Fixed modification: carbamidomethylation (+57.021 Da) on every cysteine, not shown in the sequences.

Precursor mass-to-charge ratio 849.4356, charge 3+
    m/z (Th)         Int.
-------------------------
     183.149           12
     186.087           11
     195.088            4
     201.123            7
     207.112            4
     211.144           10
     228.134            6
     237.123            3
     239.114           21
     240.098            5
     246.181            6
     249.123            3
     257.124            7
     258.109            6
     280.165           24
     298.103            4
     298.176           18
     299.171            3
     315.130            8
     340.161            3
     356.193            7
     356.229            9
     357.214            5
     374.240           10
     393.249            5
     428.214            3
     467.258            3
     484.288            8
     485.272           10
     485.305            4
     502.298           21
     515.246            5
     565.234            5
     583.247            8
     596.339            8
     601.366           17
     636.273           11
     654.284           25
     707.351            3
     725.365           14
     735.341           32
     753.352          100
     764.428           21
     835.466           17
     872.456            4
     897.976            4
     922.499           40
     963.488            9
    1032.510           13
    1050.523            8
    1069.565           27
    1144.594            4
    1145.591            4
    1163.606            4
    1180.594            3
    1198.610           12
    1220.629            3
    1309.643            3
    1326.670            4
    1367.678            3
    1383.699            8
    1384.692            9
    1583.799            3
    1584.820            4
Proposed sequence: THTQDAVPLSLGQEFSAYVQQVK (confidence 99%)
Modified residues: none
Mass error: +1.5 ppm
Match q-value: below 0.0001
Protein: Fumarate hydratase, mitochondrial (fh, A0A8P4K5Y6)
Observed mass: 2545.285 Da
Residues whose order the peaks leave open: T1-H2, Q4-D5, P8-L9, V22-K23
Explained peaks: [(753.352, "b7+"), (922.499, "y8+"), (735.341, "b7-H2O+"), (1069.565, "y9+"), (654.284, "b6+"), (280.165, "int(PLS-H2O)"), (502.298, "y4+"), (239.114, "b2+"), (764.428, "y6+"), (298.176, "int(PLS)"), (601.366, "y5+"), (835.466, "y7+"), (1032.510, "b10-H2O+"), (1198.610, "y10+"), (183.149, "int(PL-CO)"), (636.273, "b6-H2O+"), (186.087, "int(GQ)"), (211.144, "int(PL)"), (374.240, "y3+"), (485.272, "y4-NH3+"), (1384.692, "y12+ 13C"), (963.488, "b9+"), (356.229, "y3-H2O+"), (596.339, "int(PLSLGQ)"), (1383.699, "y12+"), (1050.523, "b10+"), (583.247, "b5+"), (484.288, "y4-H2O+"), (315.130, "int(QDA)"), (257.124, "int(QQ)"), (356.193, "int(VQQ)"), (201.123, "int(LS)"), (258.109, "int(QE)"), (228.134, "int(VQ)"), (246.181, "y2+"), (357.214, "y3-NH3+"), (240.098, "int(QE-H2O)"), (565.234, "b5-H2O+"), (1145.591, "b11-H2O+"), (1163.606, "b11+"), (1326.670, "y11+"), (428.214, "int(LGQE)"), (1220.629, "b12+"), (1180.594, "y10-H2O+"), (1309.643, "y11-NH3+"), (299.171, "int(LGQ)"), (1583.799, "y14+"), (340.161, "b3+")]

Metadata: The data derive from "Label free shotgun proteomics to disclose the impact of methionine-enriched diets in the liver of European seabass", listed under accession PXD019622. The sample under study is from Dicentrarchus labrax. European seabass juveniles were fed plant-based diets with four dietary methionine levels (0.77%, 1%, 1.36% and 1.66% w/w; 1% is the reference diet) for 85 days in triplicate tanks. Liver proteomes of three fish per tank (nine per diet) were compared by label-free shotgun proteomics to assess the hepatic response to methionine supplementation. Conditions of this sample: material: liver; time: 85 days of feeding. Cleaved with trypsin. Acquired on Q Exactive.